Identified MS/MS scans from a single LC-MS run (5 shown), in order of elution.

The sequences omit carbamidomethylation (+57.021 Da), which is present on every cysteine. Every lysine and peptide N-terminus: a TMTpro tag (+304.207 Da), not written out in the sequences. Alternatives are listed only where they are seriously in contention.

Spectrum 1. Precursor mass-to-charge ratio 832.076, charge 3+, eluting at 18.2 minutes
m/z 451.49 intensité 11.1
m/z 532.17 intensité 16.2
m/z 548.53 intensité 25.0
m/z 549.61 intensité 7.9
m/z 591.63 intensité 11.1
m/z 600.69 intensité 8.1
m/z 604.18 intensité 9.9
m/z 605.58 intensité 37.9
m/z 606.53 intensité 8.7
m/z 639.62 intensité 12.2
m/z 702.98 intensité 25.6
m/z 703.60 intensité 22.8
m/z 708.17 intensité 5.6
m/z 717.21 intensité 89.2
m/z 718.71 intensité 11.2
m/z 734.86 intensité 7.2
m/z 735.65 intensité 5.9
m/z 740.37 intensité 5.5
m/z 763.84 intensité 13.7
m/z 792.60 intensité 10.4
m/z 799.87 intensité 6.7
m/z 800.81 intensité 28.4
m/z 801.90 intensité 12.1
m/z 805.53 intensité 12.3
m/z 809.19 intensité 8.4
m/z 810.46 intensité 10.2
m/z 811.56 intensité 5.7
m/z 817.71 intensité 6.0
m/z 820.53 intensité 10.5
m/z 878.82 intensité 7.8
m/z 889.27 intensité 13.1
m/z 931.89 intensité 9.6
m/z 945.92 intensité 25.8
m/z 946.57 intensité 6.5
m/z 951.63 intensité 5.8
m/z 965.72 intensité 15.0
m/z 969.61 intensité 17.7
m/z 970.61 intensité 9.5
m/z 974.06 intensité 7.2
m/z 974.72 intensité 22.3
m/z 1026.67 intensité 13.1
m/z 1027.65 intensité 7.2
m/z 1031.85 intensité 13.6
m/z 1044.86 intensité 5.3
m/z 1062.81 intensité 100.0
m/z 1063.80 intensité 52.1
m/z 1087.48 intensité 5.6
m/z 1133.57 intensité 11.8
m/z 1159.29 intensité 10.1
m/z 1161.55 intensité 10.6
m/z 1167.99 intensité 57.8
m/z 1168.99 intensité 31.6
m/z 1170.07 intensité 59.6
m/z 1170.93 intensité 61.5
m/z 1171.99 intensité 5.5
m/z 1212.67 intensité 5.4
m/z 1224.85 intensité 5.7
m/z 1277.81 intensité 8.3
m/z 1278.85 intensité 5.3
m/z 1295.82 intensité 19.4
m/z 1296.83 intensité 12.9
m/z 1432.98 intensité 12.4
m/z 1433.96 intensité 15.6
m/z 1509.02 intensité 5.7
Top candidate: ECCSQGPTAHPSCLGPK
Chance of being right: 0.99
Theoretical neutral mass: 2493.2060 Da; Order not fixed by the main ion series: E1-Q5, P7-T8
Peak assignments:
m/z 451.49 intensité 11.1 = y1
m/z 532.17 intensité 16.2 = y7++
m/z 548.53 intensité 25.0 = y2
m/z 549.61 intensité 7.9 = y2 iso1
m/z 591.63 intensité 11.1 = y8-H2O++
m/z 600.69 intensité 8.1 = y8++
m/z 604.18 intensité 9.9 = b8-H2O++
m/z 605.58 intensité 37.9 = y3
m/z 606.53 intensité 8.7 = y3 iso1
m/z 639.62 intensité 12.2 = b9-H2O++
m/z 702.98 intensité 25.6 = unknown
m/z 703.60 intensité 22.8 = unknown
m/z 708.17 intensité 5.6 = b10-H2O++
m/z 717.21 intensité 89.2 = b10++
m/z 718.71 intensité 11.2 = y4
m/z 734.86 intensité 7.2 = unknown
m/z 735.65 intensité 5.9 = unknown
m/z 740.37 intensité 5.5 = unknown
m/z 763.84 intensité 13.7 = y12++
m/z 792.60 intensité 10.4 = unknown
m/z 799.87 intensité 6.7 = unknown
m/z 800.81 intensité 28.4 = unknown
m/z 801.90 intensité 12.1 = unknown
m/z 805.53 intensité 12.3 = unknown
m/z 809.19 intensité 8.4 = b12++
m/z 810.46 intensité 10.2 = unknown
m/z 811.56 intensité 5.7 = unknown
m/z 817.71 intensité 6.0 = unknown
m/z 820.53 intensité 10.5 = unknown
m/z 878.82 intensité 7.8 = y5
m/z 889.27 intensité 13.1 = b13++
m/z 931.89 intensité 9.6 = unknown
m/z 945.92 intensité 25.8 = b14++
m/z 946.57 intensité 6.5 = unknown
m/z 951.63 intensité 5.8 = unknown
m/z 965.72 intensité 15.0 = y6
m/z 969.61 intensité 17.7 = b5
m/z 970.61 intensité 9.5 = b5 iso1
m/z 974.06 intensité 7.2 = b15++
m/z 974.72 intensité 22.3 = unknown
m/z 1026.67 intensité 13.1 = b6
m/z 1027.65 intensité 7.2 = b6 iso1
m/z 1031.85 intensité 13.6 = unknown
m/z 1044.86 intensité 5.3 = y7-H2O
m/z 1062.81 intensité 100.0 = y7
m/z 1063.80 intensité 52.1 = y7 iso1
m/z 1087.48 intensité 5.6 = unknown
m/z 1133.57 intensité 11.8 = unknown
m/z 1159.29 intensité 10.1 = unknown
m/z 1161.55 intensité 10.6 = unknown
m/z 1167.99 intensité 57.8 = unknown
m/z 1168.99 intensité 31.6 = unknown
m/z 1170.07 intensité 59.6 = unknown
m/z 1170.93 intensité 61.5 = unknown
m/z 1171.99 intensité 5.5 = unknown
m/z 1212.67 intensité 5.4 = unknown
m/z 1224.85 intensité 5.7 = b8
m/z 1277.81 intensité 8.3 = unknown
m/z 1278.85 intensité 5.3 = unknown
m/z 1295.82 intensité 19.4 = b9
m/z 1296.83 intensité 12.9 = b9 iso1
m/z 1432.98 intensité 12.4 = unknown
m/z 1433.96 intensité 15.6 = unknown
m/z 1509.02 intensité 5.7 = y12-NH3

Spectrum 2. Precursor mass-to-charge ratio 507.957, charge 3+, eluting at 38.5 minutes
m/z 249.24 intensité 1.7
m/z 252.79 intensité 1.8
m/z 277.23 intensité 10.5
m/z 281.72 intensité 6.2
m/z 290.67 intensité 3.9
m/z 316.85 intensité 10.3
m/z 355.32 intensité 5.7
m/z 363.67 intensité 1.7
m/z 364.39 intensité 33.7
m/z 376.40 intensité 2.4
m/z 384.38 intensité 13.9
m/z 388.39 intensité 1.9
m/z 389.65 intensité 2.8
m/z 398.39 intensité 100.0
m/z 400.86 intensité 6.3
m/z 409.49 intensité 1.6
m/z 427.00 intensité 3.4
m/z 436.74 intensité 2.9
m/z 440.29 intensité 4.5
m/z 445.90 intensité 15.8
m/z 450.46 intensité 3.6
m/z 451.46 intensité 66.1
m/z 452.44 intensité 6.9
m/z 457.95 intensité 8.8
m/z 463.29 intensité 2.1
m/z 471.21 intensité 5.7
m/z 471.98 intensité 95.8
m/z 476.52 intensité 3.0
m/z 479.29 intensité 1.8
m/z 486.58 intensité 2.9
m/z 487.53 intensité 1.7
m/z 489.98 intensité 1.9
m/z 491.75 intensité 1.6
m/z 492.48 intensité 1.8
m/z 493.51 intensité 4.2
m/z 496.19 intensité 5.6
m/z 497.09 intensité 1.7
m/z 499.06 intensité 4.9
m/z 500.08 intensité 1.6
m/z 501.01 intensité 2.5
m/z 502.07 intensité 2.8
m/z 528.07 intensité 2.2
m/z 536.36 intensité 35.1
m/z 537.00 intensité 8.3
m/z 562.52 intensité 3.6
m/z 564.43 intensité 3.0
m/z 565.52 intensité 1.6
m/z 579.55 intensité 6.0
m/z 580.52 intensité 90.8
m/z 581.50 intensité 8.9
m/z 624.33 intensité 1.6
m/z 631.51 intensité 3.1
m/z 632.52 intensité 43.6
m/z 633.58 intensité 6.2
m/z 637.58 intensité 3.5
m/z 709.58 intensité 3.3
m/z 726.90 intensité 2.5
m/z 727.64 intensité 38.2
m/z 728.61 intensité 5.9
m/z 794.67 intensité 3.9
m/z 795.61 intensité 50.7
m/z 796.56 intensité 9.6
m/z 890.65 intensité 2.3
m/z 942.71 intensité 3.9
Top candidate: AQQYFEK
Chance of being right: 0.99
Theoretical neutral mass: 1520.8484 Da; Order not fixed by the main ion series: none
Peak assignments:
m/z 249.24 intensité 1.7 = unknown
m/z 252.79 intensité 1.8 = unknown
m/z 277.23 intensité 10.5 = unknown
m/z 281.72 intensité 6.2 = unknown
m/z 290.67 intensité 3.9 = unknown
m/z 316.85 intensité 10.3 = b3++
m/z 355.32 intensité 5.7 = unknown
m/z 363.67 intensité 1.7 = unknown
m/z 364.39 intensité 33.7 = y3++
m/z 376.40 intensité 2.4 = b1
m/z 384.38 intensité 13.9 = unknown
m/z 388.39 intensité 1.9 = unknown
m/z 389.65 intensité 2.8 = unknown
m/z 398.39 intensité 100.0 = b4++
m/z 400.86 intensité 6.3 = unknown
m/z 409.49 intensité 1.6 = unknown
m/z 427.00 intensité 3.4 = unknown
m/z 436.74 intensité 2.9 = unknown
m/z 440.29 intensité 4.5 = unknown
m/z 445.90 intensité 15.8 = y4++
m/z 450.46 intensité 3.6 = unknown
m/z 451.46 intensité 66.1 = y1
m/z 452.44 intensité 6.9 = y1 iso1
m/z 457.95 intensité 8.8 = unknown
m/z 463.29 intensité 2.1 = unknown
m/z 471.21 intensité 5.7 = unknown
m/z 471.98 intensité 95.8 = b5++
m/z 476.52 intensité 3.0 = a2
m/z 479.29 intensité 1.8 = unknown
m/z 486.58 intensité 2.9 = unknown
m/z 487.53 intensité 1.7 = unknown
m/z 489.98 intensité 1.9 = unknown
m/z 491.75 intensité 1.6 = unknown
m/z 492.48 intensité 1.8 = unknown
m/z 493.51 intensité 4.2 = unknown
m/z 496.19 intensité 5.6 = unknown
m/z 497.09 intensité 1.7 = unknown
m/z 499.06 intensité 4.9 = unknown
m/z 500.08 intensité 1.6 = unknown
m/z 501.01 intensité 2.5 = unknown
m/z 502.07 intensité 2.8 = unknown
m/z 528.07 intensité 2.2 = unknown
m/z 536.36 intensité 35.1 = b6++
m/z 537.00 intensité 8.3 = unknown
m/z 562.52 intensité 3.6 = y2-H2O
m/z 564.43 intensité 3.0 = unknown
m/z 565.52 intensité 1.6 = unknown
m/z 579.55 intensité 6.0 = unknown
m/z 580.52 intensité 90.8 = y2
m/z 581.50 intensité 8.9 = y2 iso1
m/z 624.33 intensité 1.6 = unknown
m/z 631.51 intensité 3.1 = unknown
m/z 632.52 intensité 43.6 = b3
m/z 633.58 intensité 6.2 = b3 iso1
m/z 637.58 intensité 3.5 = unknown
m/z 709.58 intensité 3.3 = y3-H2O
m/z 726.90 intensité 2.5 = unknown
m/z 727.64 intensité 38.2 = y3
m/z 728.61 intensité 5.9 = y3 iso1
m/z 794.67 intensité 3.9 = unknown
m/z 795.61 intensité 50.7 = b4
m/z 796.56 intensité 9.6 = b4 iso1
m/z 890.65 intensité 2.3 = y4
m/z 942.71 intensité 3.9 = b5

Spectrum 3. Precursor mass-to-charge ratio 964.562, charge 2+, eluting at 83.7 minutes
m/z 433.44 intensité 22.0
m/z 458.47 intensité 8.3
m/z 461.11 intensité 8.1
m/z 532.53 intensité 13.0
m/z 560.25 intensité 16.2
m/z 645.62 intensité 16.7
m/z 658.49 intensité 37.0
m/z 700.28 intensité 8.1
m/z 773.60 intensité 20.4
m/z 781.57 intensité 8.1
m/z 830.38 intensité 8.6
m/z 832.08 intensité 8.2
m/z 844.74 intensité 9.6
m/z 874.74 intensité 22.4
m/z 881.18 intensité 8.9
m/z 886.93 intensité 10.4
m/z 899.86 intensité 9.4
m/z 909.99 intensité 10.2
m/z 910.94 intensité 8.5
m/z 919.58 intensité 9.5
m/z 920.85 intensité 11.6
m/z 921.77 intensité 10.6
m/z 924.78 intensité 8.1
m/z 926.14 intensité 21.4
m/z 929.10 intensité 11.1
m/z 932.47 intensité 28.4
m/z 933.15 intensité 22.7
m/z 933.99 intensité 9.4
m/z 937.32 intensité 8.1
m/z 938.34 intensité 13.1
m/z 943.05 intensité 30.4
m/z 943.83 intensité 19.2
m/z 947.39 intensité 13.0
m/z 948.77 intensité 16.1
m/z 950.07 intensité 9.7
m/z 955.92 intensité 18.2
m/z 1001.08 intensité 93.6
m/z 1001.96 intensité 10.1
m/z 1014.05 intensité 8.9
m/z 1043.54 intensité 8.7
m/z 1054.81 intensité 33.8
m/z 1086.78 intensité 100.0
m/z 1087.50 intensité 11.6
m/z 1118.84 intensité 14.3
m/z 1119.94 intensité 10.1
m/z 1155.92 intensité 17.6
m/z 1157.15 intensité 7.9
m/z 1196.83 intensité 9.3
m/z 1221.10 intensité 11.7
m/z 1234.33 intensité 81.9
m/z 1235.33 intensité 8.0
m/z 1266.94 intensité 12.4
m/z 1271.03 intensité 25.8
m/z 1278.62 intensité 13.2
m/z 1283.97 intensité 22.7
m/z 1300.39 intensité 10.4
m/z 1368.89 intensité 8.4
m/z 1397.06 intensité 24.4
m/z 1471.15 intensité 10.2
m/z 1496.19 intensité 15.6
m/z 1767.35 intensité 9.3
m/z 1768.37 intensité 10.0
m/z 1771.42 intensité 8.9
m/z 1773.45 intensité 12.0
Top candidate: QVIQTPLADSLPVSR
Chance of being right: 0.99
Theoretical neutral mass: 1927.1063 Da; Order not fixed by the main ion series: Q4-T5, P6-L7, A8-D9, S10-L11, P12-R15
Peak assignments:
m/z 433.44 intensité 22.0 = b1
m/z 458.47 intensité 8.3 = y4
m/z 461.11 intensité 8.1 = unknown
m/z 532.53 intensité 13.0 = b2
m/z 560.25 intensité 16.2 = unknown
m/z 645.62 intensité 16.7 = b3
m/z 658.49 intensité 37.0 = y6
m/z 700.28 intensité 8.1 = unknown
m/z 773.60 intensité 20.4 = y7 or b4
m/z 781.57 intensité 8.1 = unknown
m/z 830.38 intensité 8.6 = unknown
m/z 832.08 intensité 8.2 = unknown
m/z 844.74 intensité 9.6 = y8
m/z 874.74 intensité 22.4 = b5
m/z 881.18 intensité 8.9 = unknown
m/z 886.93 intensité 10.4 = unknown
m/z 899.86 intensité 9.4 = unknown
m/z 909.99 intensité 10.2 = unknown
m/z 910.94 intensité 8.5 = unknown
m/z 919.58 intensité 9.5 = unknown
m/z 920.85 intensité 11.6 = unknown
m/z 921.77 intensité 10.6 = unknown
m/z 924.78 intensité 8.1 = unknown
m/z 926.14 intensité 21.4 = unknown
m/z 929.10 intensité 11.1 = unknown
m/z 932.47 intensité 28.4 = unknown
m/z 933.15 intensité 22.7 = unknown
m/z 933.99 intensité 9.4 = unknown
m/z 937.32 intensité 8.1 = unknown
m/z 938.34 intensité 13.1 = unknown
m/z 943.05 intensité 30.4 = unknown
m/z 943.83 intensité 19.2 = unknown
m/z 947.39 intensité 13.0 = unknown
m/z 948.77 intensité 16.1 = unknown
m/z 950.07 intensité 9.7 = unknown
m/z 955.92 intensité 18.2 = parent-H2O++
m/z 1001.08 intensité 93.6 = unknown
m/z 1001.96 intensité 10.1 = unknown
m/z 1014.05 intensité 8.9 = unknown
m/z 1043.54 intensité 8.7 = unknown
m/z 1054.81 intensité 33.8 = y10
m/z 1086.78 intensité 100.0 = unknown
m/z 1087.50 intensité 11.6 = unknown
m/z 1118.84 intensité 14.3 = unknown
m/z 1119.94 intensité 10.1 = unknown
m/z 1155.92 intensité 17.6 = y11 or b8
m/z 1157.15 intensité 7.9 = unknown
m/z 1196.83 intensité 9.3 = unknown
m/z 1221.10 intensité 11.7 = unknown
m/z 1234.33 intensité 81.9 = unknown
m/z 1235.33 intensité 8.0 = unknown
m/z 1266.94 intensité 12.4 = y12-NH3
m/z 1271.03 intensité 25.8 = b9
m/z 1278.62 intensité 13.2 = unknown
m/z 1283.97 intensité 22.7 = y12
m/z 1300.39 intensité 10.4 = unknown
m/z 1368.89 intensité 8.4 = unknown
m/z 1397.06 intensité 24.4 = y13
m/z 1471.15 intensité 10.2 = b11
m/z 1496.19 intensité 15.6 = y14
m/z 1767.35 intensité 9.3 = unknown
m/z 1768.37 intensité 10.0 = unknown
m/z 1771.42 intensité 8.9 = unknown
m/z 1773.45 intensité 12.0 = unknown

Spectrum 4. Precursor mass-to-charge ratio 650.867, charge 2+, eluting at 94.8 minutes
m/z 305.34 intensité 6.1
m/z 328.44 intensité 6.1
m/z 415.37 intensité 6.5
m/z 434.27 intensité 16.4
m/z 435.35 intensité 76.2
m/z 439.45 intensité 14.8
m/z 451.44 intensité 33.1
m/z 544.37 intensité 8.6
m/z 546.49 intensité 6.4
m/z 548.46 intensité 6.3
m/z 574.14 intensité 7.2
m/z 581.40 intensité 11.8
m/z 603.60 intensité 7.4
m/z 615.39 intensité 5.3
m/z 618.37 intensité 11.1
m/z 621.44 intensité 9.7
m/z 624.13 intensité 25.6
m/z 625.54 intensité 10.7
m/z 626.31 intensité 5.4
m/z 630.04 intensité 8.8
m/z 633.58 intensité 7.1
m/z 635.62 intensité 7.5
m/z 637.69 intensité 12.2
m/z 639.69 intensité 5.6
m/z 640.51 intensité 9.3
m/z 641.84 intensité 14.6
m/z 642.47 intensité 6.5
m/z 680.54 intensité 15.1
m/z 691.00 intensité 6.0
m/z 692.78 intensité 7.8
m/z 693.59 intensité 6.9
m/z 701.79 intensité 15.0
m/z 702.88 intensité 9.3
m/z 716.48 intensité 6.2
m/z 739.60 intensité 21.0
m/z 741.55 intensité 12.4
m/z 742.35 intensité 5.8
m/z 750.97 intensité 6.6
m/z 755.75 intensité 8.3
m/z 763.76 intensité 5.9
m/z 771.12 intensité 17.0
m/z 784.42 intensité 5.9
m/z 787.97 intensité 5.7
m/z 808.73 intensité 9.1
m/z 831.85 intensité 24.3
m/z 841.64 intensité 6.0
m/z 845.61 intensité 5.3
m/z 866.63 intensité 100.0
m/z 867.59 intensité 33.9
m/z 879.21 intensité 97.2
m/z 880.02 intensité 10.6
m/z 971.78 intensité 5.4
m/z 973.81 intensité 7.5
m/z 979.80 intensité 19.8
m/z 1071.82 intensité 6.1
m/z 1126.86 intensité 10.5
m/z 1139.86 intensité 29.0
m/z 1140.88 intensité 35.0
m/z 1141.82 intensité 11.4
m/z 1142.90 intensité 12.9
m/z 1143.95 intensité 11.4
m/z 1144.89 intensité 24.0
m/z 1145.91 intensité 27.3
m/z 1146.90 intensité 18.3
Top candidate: EFVADIFR
Chance of being right: 0.99
Theoretical neutral mass: 1299.7148 Da; Order not fixed by the main ion series: A4-D5, I6-R8
Peak assignments:
m/z 305.34 intensité 6.1 = y2-NH3
m/z 328.44 intensité 6.1 = unknown
m/z 415.37 intensité 6.5 = unknown
m/z 434.27 intensité 16.4 = b1
m/z 435.35 intensité 76.2 = y3
m/z 439.45 intensité 14.8 = unknown
m/z 451.44 intensité 33.1 = unknown
m/z 544.37 intensité 8.6 = unknown
m/z 546.49 intensité 6.4 = unknown
m/z 548.46 intensité 6.3 = unknown
m/z 574.14 intensité 7.2 = unknown
m/z 581.40 intensité 11.8 = b2
m/z 603.60 intensité 7.4 = unknown
m/z 615.39 intensité 5.3 = unknown
m/z 618.37 intensité 11.1 = unknown
m/z 621.44 intensité 9.7 = y5
m/z 624.13 intensité 25.6 = unknown
m/z 625.54 intensité 10.7 = unknown
m/z 626.31 intensité 5.4 = unknown
m/z 630.04 intensité 8.8 = unknown
m/z 633.58 intensité 7.1 = unknown
m/z 635.62 intensité 7.5 = unknown
m/z 637.69 intensité 12.2 = unknown
m/z 639.69 intensité 5.6 = unknown
m/z 640.51 intensité 9.3 = unknown
m/z 641.84 intensité 14.6 = parent-H2O++
m/z 642.47 intensité 6.5 = unknown
m/z 680.54 intensité 15.1 = b3
m/z 691.00 intensité 6.0 = unknown
m/z 692.78 intensité 7.8 = unknown
m/z 693.59 intensité 6.9 = unknown
m/z 701.79 intensité 15.0 = unknown
m/z 702.88 intensité 9.3 = unknown
m/z 716.48 intensité 6.2 = unknown
m/z 739.60 intensité 21.0 = unknown
m/z 741.55 intensité 12.4 = unknown
m/z 742.35 intensité 5.8 = unknown
m/z 750.97 intensité 6.6 = unknown
m/z 755.75 intensité 8.3 = unknown
m/z 763.76 intensité 5.9 = unknown
m/z 771.12 intensité 17.0 = unknown
m/z 784.42 intensité 5.9 = unknown
m/z 787.97 intensité 5.7 = unknown
m/z 808.73 intensité 9.1 = unknown
m/z 831.85 intensité 24.3 = unknown
m/z 841.64 intensité 6.0 = unknown
m/z 845.61 intensité 5.3 = unknown
m/z 866.63 intensité 100.0 = b5
m/z 867.59 intensité 33.9 = y7
m/z 879.21 intensité 97.2 = unknown
m/z 880.02 intensité 10.6 = unknown
m/z 971.78 intensité 5.4 = unknown
m/z 973.81 intensité 7.5 = unknown
m/z 979.80 intensité 19.8 = unknown
m/z 1071.82 intensité 6.1 = unknown
m/z 1126.86 intensité 10.5 = unknown
m/z 1139.86 intensité 29.0 = unknown
m/z 1140.88 intensité 35.0 = unknown
m/z 1141.82 intensité 11.4 = unknown
m/z 1142.90 intensité 12.9 = unknown
m/z 1143.95 intensité 11.4 = unknown
m/z 1144.89 intensité 24.0 = unknown
m/z 1145.91 intensité 27.3 = unknown
m/z 1146.90 intensité 18.3 = unknown

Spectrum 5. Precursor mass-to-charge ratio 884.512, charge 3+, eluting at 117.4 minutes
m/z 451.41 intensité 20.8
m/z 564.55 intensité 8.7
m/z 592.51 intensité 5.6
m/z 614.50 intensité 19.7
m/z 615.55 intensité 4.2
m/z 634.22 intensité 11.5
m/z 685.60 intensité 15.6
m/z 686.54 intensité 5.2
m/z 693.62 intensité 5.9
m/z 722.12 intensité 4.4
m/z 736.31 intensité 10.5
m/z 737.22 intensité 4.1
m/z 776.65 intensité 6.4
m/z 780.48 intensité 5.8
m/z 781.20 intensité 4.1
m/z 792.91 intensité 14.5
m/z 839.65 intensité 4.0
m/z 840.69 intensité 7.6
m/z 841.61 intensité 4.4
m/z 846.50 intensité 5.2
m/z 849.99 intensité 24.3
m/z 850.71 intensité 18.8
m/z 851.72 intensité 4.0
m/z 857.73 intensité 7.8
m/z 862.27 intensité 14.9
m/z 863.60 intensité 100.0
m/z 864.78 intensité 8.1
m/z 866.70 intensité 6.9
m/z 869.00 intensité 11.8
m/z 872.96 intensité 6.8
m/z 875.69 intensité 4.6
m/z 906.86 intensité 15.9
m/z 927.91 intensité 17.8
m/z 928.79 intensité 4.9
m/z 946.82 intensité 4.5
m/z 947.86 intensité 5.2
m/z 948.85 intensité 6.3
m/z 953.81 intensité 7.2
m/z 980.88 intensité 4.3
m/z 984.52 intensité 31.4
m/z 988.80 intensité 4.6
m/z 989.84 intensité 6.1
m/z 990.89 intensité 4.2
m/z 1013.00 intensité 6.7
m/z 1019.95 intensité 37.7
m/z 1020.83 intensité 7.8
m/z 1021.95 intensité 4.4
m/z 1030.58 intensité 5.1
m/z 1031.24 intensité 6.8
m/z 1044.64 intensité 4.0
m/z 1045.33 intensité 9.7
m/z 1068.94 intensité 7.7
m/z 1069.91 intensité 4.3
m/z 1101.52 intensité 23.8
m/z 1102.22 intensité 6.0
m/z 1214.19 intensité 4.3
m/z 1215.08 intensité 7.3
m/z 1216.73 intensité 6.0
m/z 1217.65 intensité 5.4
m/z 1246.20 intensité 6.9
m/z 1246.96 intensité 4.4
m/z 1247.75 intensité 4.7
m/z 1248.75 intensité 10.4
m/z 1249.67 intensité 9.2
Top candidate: TADKIEGFLDIM[+15.9949]EIK
Chance of being right: 0.99
Theoretical neutral mass: 2650.5073 Da; Order not fixed by the main ion series: T1-D3, K4-E6, G7-F8, M12-E13
Peak assignments:
m/z 451.41 intensité 20.8 = y1
m/z 564.55 intensité 8.7 = y2
m/z 592.51 intensité 5.6 = b3
m/z 614.50 intensité 19.7 = unknown
m/z 615.55 intensité 4.2 = unknown
m/z 634.22 intensité 11.5 = b6++
m/z 685.60 intensité 15.6 = unknown
m/z 686.54 intensité 5.2 = unknown
m/z 693.62 intensité 5.9 = unknown
m/z 722.12 intensité 4.4 = unknown
m/z 736.31 intensité 10.5 = b8++
m/z 737.22 intensité 4.1 = unknown
m/z 776.65 intensité 6.4 = unknown
m/z 780.48 intensité 5.8 = unknown
m/z 781.20 intensité 4.1 = unknown
m/z 792.91 intensité 14.5 = b9++
m/z 839.65 intensité 4.0 = unknown
m/z 840.69 intensité 7.6 = y4
m/z 841.61 intensité 4.4 = y4 iso1
m/z 846.50 intensité 5.2 = unknown
m/z 849.99 intensité 24.3 = b10++
m/z 850.71 intensité 18.8 = unknown
m/z 851.72 intensité 4.0 = unknown
m/z 857.73 intensité 7.8 = unknown
m/z 862.27 intensité 14.9 = unknown
m/z 863.60 intensité 100.0 = unknown
m/z 864.78 intensité 8.1 = unknown
m/z 866.70 intensité 6.9 = unknown
m/z 869.00 intensité 11.8 = unknown
m/z 872.96 intensité 6.8 = unknown
m/z 875.69 intensité 4.6 = unknown
m/z 906.86 intensité 15.9 = b11++
m/z 927.91 intensité 17.8 = unknown
m/z 928.79 intensité 4.9 = unknown
m/z 946.82 intensité 4.5 = unknown
m/z 947.86 intensité 5.2 = unknown
m/z 948.85 intensité 6.3 = unknown
m/z 953.81 intensité 7.2 = y5
m/z 980.88 intensité 4.3 = unknown
m/z 984.52 intensité 31.4 = unknown
m/z 988.80 intensité 4.6 = unknown
m/z 989.84 intensité 6.1 = unknown
m/z 990.89 intensité 4.2 = unknown
m/z 1013.00 intensité 6.7 = unknown
m/z 1019.95 intensité 37.7 = unknown
m/z 1020.83 intensité 7.8 = unknown
m/z 1021.95 intensité 4.4 = unknown
m/z 1030.58 intensité 5.1 = unknown
m/z 1031.24 intensité 6.8 = unknown
m/z 1044.64 intensité 4.0 = unknown
m/z 1045.33 intensité 9.7 = unknown
m/z 1068.94 intensité 7.7 = unknown
m/z 1069.91 intensité 4.3 = unknown
m/z 1101.52 intensité 23.8 = b14++
m/z 1102.22 intensité 6.0 = unknown
m/z 1214.19 intensité 4.3 = unknown
m/z 1215.08 intensité 7.3 = unknown
m/z 1216.73 intensité 6.0 = unknown
m/z 1217.65 intensité 5.4 = unknown
m/z 1246.20 intensité 6.9 = unknown
m/z 1246.96 intensité 4.4 = unknown
m/z 1247.75 intensité 4.7 = unknown
m/z 1248.75 intensité 10.4 = b6-H2O
m/z 1249.67 intensité 9.2 = b6-H2O iso1

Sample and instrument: The sample was prepared from Homo sapiens. Sample conditions: strain: Ramos; material: cells. Proteolysis: trypsin. Fragmented by CID. Fragment masses are of low resolution, good to about 0.5 m/z.